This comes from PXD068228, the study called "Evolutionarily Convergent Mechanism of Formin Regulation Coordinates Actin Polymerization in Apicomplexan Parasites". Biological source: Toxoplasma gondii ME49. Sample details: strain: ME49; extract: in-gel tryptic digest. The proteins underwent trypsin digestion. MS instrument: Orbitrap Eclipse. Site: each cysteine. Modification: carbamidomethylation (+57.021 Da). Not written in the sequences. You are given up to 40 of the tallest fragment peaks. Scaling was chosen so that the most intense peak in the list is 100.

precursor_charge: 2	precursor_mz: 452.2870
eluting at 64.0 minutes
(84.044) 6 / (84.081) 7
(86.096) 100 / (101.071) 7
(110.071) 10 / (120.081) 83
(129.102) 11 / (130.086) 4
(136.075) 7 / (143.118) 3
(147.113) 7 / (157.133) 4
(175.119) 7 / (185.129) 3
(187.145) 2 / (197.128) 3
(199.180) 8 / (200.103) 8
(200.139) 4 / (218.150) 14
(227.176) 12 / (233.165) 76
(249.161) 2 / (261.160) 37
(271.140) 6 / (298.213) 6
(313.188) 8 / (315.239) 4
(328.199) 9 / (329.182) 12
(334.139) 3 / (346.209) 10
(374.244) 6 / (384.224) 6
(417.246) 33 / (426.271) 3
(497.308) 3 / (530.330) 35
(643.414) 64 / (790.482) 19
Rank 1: LFLLAQAK
Certainty: secure, 99%
Next best: none in contention
Molecular formula: C44H74N10O10
Precursor error: +0.6 ppm
Matched intensity: 93%
Backbone bonds with an ion: 7 of 7
Taxon: Toxoplasma gondii
Fragment assignments: 86.096: imm(L/I); 120.081: imm(F); 233.165: a2; 643.414: y6; 261.160: b2; 530.330: y5; 417.246: y4; 790.482: y7; 218.150: y2; 329.182: y3-NH3; 227.176: internal LL; 129.102: y1-H2O; 346.209: y3; 328.199: y3-H2O; 200.103: internal AQ; 313.188: internal LAQ; 199.180: internal LL-CO; 147.113: y1; 101.071: imm(Q); 84.081: imm(K-NH3); 298.213: internal LLA; 271.140: internal AQA; 374.244: b3; 84.044: imm(Q-NH3); 384.224: internal LAQA; 157.133: internal LA-CO; 130.086: y1-NH3; 200.139: y2-H2O; 426.271: internal LLAQ; 185.129: internal LA